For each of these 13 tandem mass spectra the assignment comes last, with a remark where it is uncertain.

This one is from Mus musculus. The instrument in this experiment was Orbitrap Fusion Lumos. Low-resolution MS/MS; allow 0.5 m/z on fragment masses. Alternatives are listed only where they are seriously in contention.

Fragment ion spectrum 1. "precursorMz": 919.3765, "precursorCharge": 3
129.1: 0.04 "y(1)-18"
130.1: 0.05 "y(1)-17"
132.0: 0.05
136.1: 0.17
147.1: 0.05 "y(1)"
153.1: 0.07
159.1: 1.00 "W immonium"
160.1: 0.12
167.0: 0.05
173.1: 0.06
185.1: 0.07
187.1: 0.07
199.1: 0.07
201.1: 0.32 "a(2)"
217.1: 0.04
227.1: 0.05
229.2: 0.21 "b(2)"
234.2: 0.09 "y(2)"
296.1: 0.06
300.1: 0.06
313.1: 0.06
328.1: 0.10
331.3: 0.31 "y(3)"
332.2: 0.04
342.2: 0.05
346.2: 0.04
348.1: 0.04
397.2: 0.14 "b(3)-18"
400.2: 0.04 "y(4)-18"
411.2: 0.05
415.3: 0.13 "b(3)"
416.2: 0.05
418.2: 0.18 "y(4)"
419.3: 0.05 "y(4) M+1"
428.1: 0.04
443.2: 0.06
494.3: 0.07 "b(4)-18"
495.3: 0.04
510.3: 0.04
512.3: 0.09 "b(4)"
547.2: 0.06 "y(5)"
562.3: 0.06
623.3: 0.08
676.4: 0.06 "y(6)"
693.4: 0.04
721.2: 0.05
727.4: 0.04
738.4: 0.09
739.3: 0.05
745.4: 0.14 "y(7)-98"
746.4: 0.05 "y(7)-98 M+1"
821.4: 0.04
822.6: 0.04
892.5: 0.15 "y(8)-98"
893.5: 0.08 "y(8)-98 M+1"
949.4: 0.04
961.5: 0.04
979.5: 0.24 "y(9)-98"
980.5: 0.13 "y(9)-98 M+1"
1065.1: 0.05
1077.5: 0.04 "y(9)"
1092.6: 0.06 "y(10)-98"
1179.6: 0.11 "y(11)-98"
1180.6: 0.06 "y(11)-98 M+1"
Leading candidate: DLWPMVS[Phospho]PEDTQSLSFS[Phospho]EESPSK
Assignment confidence: leaning, 80%
Runners-up: DLWPMVS[Phospho]PEDTQSLS[Phospho]FSEESPSK (doubtful, 10%); DLWPMVSPEDT[Phospho]QSLSFS[Phospho]EESPSK (doubtful, 5%)
The site of the modification is ambiguous.
Source protein: Microtubule-associated protein 1A (Map1a, Q9QYR6)
Position in protein: 1171-1193
Precursor neutral mass: 2755.108 Da

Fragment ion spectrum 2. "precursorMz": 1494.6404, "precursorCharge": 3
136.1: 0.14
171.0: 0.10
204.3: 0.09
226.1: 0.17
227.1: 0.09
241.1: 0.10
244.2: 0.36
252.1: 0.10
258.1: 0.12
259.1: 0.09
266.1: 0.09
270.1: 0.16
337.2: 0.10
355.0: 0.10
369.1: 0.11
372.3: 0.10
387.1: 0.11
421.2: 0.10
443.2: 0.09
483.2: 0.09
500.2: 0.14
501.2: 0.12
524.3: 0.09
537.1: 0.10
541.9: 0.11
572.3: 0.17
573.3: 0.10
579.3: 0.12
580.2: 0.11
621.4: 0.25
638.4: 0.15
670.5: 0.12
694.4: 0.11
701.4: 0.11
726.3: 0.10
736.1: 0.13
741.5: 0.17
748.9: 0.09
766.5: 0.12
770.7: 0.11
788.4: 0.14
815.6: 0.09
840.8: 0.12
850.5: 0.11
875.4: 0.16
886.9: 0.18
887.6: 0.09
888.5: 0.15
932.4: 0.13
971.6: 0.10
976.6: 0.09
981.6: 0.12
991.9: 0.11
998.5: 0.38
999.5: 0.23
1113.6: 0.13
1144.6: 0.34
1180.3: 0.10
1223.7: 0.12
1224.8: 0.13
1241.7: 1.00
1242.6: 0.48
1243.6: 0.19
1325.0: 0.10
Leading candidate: none found
Precursor neutral mass: 4480.899 Da

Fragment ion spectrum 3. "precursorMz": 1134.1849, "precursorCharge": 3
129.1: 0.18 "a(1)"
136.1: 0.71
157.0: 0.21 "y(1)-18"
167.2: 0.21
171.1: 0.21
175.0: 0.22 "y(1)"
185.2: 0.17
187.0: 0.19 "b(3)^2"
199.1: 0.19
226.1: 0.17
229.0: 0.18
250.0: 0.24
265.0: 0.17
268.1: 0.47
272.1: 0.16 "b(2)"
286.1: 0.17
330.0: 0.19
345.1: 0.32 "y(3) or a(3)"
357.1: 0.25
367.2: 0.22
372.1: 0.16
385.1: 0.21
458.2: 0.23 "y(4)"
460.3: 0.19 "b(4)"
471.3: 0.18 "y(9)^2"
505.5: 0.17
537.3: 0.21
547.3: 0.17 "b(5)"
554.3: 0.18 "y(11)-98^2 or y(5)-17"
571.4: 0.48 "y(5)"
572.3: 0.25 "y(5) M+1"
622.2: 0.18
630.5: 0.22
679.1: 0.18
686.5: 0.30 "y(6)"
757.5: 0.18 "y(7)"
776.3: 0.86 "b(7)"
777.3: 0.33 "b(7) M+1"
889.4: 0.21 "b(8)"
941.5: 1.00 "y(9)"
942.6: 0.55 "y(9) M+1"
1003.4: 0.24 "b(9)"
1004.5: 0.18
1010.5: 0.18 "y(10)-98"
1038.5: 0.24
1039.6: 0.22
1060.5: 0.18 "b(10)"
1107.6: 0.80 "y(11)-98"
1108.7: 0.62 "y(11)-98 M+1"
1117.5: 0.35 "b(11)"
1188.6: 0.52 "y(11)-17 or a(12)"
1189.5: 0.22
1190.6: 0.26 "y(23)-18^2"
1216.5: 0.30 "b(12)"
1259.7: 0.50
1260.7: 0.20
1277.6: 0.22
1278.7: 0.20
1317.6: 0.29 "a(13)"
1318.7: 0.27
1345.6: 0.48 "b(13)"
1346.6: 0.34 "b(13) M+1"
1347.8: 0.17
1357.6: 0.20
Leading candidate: RDTSSNDINGGVEPT[Phospho]PSTVSTPS[Phospho]PSADLLGLR
Assignment confidence: tentative, 40%
Runners-up: RDTSSNDINGGVEPTPSTVST[Phospho]PS[Phospho]PSADLLGLR (doubtful, 20%); RDTSSNDINGGVEPTPS[Phospho]TVSTPS[Phospho]PSADLLGLR (doubtful, 10%); RDTSSNDINGGVEPTPSTVS[Phospho]TPS[Phospho]PSADLLGLR (doubtful, 10%); another sequence or form (doubtful, 20%)
The site of the modification is ambiguous.
Source protein: AP-2 complex subunit alpha-1 (Ap2a1, P17426)
Position in protein: 633-664
Precursor neutral mass: 3399.533 Da

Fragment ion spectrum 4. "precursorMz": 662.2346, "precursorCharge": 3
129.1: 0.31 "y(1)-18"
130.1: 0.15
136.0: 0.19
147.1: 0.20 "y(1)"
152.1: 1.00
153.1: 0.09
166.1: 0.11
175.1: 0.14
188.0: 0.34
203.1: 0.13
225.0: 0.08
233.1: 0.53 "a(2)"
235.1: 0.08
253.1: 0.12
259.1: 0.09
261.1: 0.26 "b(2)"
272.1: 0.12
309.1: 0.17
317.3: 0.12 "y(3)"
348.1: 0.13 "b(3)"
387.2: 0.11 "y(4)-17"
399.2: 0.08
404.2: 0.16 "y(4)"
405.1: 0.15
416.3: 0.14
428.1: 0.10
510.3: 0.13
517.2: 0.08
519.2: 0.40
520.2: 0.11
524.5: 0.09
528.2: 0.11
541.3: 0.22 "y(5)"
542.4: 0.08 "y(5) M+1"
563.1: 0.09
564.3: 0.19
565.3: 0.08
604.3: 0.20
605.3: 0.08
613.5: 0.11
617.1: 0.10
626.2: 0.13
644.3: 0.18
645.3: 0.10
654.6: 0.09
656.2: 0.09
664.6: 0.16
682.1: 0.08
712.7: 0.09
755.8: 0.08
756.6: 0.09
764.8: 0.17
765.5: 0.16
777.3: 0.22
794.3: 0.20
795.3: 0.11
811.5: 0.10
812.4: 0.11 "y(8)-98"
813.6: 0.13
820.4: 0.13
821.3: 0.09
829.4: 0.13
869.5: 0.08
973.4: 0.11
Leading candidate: MESDSDS[Phospho]DKS[Phospho]SDHSGLK
Assignment confidence: doubtful, 20%
Runners-up: MESDSDS[Phospho]DKSS[Phospho]DHSGLK (doubtful, 20%); MESDS[Phospho]DSDKS[Phospho]SDHSGLK (doubtful, 20%); MESDS[Phospho]DSDKSS[Phospho]DHSGLK (doubtful, 20%); another sequence or form (doubtful, 20%)
The site of the modification is ambiguous.
Precursor neutral mass: 1983.682 Da

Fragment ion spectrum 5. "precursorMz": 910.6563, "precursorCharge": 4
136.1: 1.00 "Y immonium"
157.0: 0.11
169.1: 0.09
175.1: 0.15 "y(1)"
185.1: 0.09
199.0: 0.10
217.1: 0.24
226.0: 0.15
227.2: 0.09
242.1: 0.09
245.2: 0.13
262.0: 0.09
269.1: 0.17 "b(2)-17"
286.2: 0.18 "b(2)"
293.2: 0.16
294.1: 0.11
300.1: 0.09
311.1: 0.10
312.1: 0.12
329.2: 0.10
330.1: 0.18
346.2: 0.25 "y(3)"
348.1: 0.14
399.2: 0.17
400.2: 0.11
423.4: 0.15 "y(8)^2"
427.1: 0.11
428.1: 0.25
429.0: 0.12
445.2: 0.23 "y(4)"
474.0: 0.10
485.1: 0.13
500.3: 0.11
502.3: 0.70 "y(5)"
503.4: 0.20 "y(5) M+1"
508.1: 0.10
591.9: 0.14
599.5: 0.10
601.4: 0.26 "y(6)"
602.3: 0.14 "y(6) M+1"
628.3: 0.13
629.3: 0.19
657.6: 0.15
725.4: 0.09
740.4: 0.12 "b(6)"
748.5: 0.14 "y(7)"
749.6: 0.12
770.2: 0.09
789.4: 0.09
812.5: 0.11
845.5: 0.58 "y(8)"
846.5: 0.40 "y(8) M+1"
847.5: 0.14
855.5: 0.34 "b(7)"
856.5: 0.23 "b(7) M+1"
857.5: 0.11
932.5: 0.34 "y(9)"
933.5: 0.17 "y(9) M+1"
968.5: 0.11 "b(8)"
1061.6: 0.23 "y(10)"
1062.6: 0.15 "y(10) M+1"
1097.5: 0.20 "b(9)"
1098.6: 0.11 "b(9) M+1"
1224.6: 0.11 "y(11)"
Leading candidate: ERPPFIDLET[Phospho]FNAGSDAGSDSEYESPFVGVGNR
Assignment confidence: doubtful, 35%
Runners-up: ERPPFIDLETFNAGSDAGS[Phospho]DSEYESPFVGVGNR (doubtful, 20%); ERPPFIDLETFNAGS[Phospho]DAGSDSEYESPFVGVGNR (doubtful, 20%); ERPPFIDLETFNAGSDAGSDS[Phospho]EYESPFVGVGNR (doubtful, 15%)
The site of the modification is ambiguous.
Source protein: Zinc transporter ZIP3 (Slc39a3, Q99K24)
Position in protein: 111-143
Precursor neutral mass: 3638.596 Da

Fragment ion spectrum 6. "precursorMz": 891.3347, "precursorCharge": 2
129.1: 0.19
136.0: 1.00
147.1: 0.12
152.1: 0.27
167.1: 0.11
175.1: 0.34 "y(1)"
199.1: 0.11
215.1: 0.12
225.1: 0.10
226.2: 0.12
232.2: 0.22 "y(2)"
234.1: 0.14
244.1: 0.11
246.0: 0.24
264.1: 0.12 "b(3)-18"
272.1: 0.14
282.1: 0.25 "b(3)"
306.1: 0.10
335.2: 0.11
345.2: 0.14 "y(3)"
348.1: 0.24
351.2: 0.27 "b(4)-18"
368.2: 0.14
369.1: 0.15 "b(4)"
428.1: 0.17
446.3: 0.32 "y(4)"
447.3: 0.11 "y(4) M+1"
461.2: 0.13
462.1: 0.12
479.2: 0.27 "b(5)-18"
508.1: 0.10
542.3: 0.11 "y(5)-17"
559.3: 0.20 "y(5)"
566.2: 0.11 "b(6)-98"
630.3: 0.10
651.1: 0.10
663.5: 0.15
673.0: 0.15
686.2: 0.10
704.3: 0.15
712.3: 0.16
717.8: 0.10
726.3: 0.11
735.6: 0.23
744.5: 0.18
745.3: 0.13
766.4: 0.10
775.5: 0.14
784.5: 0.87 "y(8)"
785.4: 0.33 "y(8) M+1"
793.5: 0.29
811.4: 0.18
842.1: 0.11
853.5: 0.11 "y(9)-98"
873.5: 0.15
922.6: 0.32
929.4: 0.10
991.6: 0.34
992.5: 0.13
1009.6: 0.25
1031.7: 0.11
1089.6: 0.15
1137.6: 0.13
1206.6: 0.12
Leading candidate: GSHSQS[Phospho]S[Phospho]S[Phospho]PGALTLGR
Assignment confidence: leaning, 75%
Runners-up: GSHS[Phospho]QSS[Phospho]S[Phospho]PGALTLGR (doubtful, 20%)
The site of the modification is ambiguous.
Source protein: Synapsin-1 (Syn1, O88935)
Position in protein: 431-446
Precursor neutral mass: 1780.655 Da

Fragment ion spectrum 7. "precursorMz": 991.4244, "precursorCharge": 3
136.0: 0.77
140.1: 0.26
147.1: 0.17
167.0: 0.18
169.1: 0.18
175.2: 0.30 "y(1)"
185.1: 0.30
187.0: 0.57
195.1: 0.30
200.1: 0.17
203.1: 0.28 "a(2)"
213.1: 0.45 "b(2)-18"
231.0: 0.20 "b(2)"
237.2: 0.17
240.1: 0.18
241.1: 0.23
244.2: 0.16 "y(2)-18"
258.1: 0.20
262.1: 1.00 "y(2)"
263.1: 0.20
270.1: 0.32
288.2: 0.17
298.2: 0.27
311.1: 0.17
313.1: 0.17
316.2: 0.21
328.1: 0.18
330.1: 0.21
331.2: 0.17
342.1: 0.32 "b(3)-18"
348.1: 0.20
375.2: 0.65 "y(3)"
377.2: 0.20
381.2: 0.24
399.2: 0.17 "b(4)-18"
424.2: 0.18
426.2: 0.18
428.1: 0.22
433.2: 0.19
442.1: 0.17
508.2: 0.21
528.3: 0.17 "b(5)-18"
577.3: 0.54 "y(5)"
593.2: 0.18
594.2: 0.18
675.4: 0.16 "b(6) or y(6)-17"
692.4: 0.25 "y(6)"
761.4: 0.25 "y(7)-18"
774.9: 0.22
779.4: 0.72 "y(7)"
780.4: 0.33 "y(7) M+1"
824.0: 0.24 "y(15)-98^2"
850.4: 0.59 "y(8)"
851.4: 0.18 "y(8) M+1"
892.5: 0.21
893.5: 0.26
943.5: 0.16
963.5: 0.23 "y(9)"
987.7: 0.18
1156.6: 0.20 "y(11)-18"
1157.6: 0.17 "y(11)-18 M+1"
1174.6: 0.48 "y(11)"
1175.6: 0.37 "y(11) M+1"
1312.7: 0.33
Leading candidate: ETEGEEQAQLLHVS[Phospho]S[Phospho]PNLASDSDLSR
Assignment confidence: fairly confident, 85%
Runners-up: ET[Phospho]EGEEQAQLLHVSS[Phospho]PNLASDSDLSR (doubtful, 5%)
The site of the modification is ambiguous.
Source protein: Potassium voltage-gated channel subfamily A member 1 (Kcna1, P16388)
Position in protein: 418-443
Precursor neutral mass: 2971.251 Da
Order not fixed by the main ion series: E1-T2, E3-S15, P16-N17, S22-D23

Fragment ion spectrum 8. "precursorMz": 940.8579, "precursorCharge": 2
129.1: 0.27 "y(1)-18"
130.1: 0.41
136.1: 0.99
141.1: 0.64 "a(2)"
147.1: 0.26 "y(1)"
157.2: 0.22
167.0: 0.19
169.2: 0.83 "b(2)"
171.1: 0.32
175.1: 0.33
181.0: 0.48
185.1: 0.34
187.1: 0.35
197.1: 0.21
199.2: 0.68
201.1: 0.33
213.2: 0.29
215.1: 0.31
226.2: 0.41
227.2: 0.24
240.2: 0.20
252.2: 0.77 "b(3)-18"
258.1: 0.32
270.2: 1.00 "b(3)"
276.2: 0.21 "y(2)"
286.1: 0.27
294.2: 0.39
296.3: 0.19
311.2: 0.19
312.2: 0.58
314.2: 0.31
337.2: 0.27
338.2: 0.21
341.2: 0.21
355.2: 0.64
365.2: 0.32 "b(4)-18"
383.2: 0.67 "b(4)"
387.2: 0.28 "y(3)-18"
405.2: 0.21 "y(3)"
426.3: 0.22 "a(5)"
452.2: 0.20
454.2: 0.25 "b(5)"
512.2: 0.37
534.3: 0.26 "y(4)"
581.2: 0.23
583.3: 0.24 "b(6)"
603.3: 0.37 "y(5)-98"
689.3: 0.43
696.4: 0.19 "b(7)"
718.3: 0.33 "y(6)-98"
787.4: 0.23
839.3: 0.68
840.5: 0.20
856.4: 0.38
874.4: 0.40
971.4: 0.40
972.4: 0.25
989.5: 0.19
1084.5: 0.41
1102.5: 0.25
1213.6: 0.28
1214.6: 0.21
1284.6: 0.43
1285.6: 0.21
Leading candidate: APTLAELDS[Phospho]SDS[Phospho]EEEK
Assignment confidence: tentative, 60%
Runners-up: APTLAELDSS[Phospho]DS[Phospho]EEEK (doubtful, 25%); APTLAELDS[Phospho]S[Phospho]DSEEEK (doubtful, 10%)
The site of the modification is ambiguous.
Source protein: Protein spire homolog 1 (Spire1, Q52KF3)
Position in protein: 297-312
Precursor neutral mass: 1879.701 Da

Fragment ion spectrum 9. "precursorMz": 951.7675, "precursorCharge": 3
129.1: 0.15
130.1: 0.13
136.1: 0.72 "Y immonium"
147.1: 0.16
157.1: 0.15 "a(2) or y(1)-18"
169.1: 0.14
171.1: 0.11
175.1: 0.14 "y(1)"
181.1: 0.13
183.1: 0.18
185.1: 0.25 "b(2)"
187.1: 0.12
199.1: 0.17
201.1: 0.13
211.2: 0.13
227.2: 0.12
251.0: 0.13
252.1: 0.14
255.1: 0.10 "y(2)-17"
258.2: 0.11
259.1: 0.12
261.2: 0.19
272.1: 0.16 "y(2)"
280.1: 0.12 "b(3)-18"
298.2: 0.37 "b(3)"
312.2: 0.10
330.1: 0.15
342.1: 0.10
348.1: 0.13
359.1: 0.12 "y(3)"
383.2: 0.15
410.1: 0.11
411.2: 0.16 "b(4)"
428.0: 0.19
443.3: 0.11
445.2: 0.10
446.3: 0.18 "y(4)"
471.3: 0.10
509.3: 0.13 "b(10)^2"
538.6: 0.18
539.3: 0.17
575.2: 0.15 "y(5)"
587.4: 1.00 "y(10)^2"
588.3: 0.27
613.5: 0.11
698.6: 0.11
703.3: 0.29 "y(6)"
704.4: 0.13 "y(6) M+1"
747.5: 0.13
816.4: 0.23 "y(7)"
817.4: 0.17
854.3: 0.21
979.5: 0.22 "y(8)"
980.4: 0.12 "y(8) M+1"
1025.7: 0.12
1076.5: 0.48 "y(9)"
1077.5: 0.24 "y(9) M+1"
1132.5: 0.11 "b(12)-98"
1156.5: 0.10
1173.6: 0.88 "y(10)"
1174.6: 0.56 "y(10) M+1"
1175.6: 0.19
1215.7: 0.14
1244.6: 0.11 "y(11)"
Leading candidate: SPLLSAS[Phospho]HSGNVT[Phospho]PTAPPYLQESSPR
Assignment confidence: doubtful, 35%
Runners-up: SPLLS[Phospho]ASHSGNVT[Phospho]PTAPPYLQESSPR (doubtful, 30%); SPLLSASHS[Phospho]GNVT[Phospho]PTAPPYLQESSPR (doubtful, 25%); another sequence or form (doubtful, 10%)
The site of the modification is ambiguous.
Source protein: Type 2 phosphatidylinositol 4,5-bisphosphate 4-phosphatase (Pip4p2, Q9CZX7)
Position in protein: 10-35
Precursor neutral mass: 2852.281 Da

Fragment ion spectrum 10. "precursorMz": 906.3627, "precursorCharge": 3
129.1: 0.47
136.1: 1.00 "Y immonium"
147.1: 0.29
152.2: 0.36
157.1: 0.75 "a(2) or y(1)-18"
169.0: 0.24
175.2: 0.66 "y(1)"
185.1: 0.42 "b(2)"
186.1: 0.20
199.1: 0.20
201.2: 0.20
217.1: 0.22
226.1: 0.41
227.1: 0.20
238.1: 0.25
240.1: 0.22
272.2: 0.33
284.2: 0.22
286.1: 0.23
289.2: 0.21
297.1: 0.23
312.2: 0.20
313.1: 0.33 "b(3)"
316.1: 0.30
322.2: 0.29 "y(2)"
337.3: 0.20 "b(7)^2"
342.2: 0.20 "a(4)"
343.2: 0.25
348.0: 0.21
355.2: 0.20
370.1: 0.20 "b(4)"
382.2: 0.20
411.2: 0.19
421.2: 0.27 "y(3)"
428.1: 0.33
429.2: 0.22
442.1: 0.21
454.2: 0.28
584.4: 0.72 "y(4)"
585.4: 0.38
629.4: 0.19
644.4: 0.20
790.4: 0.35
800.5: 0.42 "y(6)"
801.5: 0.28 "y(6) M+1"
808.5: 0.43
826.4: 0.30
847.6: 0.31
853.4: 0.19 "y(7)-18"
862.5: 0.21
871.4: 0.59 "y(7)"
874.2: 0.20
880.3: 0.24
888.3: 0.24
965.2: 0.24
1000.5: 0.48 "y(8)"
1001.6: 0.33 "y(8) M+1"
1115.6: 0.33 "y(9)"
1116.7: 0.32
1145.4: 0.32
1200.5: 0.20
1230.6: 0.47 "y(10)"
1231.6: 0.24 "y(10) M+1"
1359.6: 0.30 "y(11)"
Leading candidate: SPQGSSESTS[Phospho]SDKEDDEATDYVFR
Assignment confidence: doubtful, 30%
Runners-up: SPQGSSESTSS[Phospho]DKEDDEATDYVFR (doubtful, 25%); SPQGSSES[Phospho]TSSDKEDDEATDYVFR (doubtful, 15%); SPQGSSEST[Phospho]SSDKEDDEATDYVFR (doubtful, 15%); another sequence or form (doubtful, 15%)
The site of the modification is ambiguous.
Source protein: Small G protein signaling modulator 1 (Sgsm1, Q8BPQ7)
Position in protein: 397-420
Precursor neutral mass: 2716.066 Da

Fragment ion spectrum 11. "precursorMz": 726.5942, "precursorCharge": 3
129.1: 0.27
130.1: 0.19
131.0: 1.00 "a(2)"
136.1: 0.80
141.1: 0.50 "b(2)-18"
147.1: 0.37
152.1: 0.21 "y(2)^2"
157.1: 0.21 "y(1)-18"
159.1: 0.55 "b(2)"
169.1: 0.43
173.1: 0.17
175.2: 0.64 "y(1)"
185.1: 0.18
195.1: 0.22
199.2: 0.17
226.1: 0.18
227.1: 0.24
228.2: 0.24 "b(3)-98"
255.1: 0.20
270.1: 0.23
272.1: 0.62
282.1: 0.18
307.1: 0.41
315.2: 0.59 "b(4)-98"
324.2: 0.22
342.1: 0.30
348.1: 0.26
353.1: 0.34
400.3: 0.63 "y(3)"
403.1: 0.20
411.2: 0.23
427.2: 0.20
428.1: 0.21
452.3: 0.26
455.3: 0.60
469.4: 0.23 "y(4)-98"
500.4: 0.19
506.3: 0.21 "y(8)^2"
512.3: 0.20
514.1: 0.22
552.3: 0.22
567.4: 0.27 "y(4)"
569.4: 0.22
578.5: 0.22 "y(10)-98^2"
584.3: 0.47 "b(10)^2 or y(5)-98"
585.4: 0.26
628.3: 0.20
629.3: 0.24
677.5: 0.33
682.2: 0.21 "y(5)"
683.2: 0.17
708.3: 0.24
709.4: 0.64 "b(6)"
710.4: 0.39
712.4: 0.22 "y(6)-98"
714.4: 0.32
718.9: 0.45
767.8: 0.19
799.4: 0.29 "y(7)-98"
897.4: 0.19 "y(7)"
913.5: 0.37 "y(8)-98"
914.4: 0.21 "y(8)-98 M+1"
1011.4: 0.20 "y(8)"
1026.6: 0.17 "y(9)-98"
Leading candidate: SAS[Phospho]SDT[Phospho]SEELNSQDS[Phospho]PKR
Assignment confidence: doubtful, 20%
Runners-up: SAS[Phospho]SDTS[Phospho]EELNSQDS[Phospho]PKR (doubtful, 20%); SASS[Phospho]DTS[Phospho]EELNSQDS[Phospho]PKR (doubtful, 15%); SASSDT[Phospho]S[Phospho]EELNSQDS[Phospho]PKR (doubtful, 15%); another sequence or form (doubtful, 30%)
The site of the modification is ambiguous.
Precursor neutral mass: 2176.761 Da

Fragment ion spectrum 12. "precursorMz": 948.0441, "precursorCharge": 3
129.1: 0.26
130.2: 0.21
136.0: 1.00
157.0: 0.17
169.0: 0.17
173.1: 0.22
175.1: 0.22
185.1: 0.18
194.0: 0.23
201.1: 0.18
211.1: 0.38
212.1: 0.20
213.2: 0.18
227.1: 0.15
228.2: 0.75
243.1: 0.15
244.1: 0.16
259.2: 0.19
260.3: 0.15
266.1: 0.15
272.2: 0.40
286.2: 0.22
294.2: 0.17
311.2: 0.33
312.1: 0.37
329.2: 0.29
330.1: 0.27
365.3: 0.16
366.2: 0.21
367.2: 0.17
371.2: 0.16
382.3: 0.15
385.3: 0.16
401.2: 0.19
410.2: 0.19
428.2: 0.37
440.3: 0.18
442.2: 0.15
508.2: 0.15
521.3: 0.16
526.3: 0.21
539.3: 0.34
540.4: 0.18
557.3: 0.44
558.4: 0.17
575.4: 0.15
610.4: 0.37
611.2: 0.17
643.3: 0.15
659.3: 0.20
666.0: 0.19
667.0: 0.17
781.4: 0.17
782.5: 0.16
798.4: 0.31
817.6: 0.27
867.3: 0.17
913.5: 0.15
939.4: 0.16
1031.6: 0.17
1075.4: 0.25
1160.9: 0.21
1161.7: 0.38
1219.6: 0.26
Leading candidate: unassigned
Precursor neutral mass: 2841.110 Da

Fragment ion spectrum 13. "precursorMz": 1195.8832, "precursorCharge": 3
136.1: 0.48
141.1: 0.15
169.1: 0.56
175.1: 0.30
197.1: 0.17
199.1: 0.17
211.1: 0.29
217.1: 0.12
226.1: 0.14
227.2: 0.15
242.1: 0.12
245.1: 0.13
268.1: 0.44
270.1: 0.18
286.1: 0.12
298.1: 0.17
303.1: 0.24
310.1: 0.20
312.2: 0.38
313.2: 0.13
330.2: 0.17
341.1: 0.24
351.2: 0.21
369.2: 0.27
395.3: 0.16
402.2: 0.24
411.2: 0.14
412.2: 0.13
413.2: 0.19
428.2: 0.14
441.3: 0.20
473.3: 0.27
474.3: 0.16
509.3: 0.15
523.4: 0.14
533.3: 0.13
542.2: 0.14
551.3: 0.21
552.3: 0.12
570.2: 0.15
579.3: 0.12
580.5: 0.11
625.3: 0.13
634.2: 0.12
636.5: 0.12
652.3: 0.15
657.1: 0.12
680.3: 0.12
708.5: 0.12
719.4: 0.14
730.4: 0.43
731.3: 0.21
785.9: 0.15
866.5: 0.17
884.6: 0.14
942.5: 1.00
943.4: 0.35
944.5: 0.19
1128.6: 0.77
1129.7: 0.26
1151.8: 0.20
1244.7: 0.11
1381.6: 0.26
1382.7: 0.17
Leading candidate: no peptide assigned
Precursor neutral mass: 3584.628 Da